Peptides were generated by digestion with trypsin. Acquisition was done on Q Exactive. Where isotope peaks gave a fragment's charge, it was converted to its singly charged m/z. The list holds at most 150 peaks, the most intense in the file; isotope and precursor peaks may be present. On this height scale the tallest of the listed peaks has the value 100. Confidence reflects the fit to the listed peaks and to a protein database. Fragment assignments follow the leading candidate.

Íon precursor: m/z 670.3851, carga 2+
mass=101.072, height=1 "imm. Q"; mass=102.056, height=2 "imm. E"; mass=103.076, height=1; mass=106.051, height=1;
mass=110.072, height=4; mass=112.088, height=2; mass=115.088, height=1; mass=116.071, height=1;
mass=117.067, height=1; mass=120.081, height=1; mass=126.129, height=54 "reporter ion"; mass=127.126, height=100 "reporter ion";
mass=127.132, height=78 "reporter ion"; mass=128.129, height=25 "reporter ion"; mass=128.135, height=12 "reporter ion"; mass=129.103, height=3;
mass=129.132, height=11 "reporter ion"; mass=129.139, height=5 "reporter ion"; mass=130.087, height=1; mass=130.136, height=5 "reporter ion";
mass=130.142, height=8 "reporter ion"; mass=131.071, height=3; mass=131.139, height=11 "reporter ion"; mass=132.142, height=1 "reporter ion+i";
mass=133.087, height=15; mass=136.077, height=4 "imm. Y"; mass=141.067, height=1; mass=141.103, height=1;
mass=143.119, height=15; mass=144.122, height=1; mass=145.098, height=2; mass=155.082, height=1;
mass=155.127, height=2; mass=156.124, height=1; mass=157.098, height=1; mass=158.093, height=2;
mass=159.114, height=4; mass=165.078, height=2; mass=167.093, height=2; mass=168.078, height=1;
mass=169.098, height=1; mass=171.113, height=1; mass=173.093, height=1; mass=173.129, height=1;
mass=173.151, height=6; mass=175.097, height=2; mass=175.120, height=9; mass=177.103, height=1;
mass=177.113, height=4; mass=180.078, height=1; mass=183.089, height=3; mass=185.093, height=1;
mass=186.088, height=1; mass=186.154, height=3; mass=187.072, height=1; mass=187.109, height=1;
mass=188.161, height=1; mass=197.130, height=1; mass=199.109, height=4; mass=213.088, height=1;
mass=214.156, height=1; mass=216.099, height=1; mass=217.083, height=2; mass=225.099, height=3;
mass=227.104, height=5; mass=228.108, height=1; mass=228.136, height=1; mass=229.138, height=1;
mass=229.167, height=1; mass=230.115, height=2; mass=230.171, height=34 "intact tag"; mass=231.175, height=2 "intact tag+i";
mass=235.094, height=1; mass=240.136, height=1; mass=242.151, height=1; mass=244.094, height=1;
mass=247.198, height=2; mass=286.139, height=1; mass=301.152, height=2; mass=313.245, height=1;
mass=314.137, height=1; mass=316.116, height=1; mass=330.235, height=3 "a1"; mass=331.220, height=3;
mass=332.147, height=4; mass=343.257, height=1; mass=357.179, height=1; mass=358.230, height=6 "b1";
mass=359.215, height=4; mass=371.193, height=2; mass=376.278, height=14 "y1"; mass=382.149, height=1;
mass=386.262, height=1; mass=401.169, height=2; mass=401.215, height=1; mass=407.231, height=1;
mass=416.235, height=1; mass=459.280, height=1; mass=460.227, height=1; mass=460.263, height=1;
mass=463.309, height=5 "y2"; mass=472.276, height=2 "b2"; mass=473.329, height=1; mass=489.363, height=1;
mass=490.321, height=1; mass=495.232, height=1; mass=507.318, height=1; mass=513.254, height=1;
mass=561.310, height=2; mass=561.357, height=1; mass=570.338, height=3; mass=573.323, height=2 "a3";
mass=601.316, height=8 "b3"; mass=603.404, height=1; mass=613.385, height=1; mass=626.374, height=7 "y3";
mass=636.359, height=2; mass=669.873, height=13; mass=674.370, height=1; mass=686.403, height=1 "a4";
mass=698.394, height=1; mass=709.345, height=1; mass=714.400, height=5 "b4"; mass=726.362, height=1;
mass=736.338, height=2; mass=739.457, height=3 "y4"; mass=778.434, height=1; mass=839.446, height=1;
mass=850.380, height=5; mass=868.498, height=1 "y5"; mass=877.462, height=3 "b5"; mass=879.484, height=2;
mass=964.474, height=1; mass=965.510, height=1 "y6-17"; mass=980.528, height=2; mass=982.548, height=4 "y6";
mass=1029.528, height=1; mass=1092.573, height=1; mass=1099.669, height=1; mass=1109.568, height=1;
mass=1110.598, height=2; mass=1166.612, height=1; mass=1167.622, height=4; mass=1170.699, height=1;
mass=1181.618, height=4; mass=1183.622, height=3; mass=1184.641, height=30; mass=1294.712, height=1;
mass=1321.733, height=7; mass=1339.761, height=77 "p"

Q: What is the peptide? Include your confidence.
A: [TMT6plex]-QNEIYSK[TMT6plex]
Confidence: 0.99
Alternatives: none close

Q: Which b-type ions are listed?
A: b1, b2, b3, b4 and b5.

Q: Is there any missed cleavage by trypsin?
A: Missed sites: 0.

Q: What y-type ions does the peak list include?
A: y1, y2, y3, y4, y5 and y6.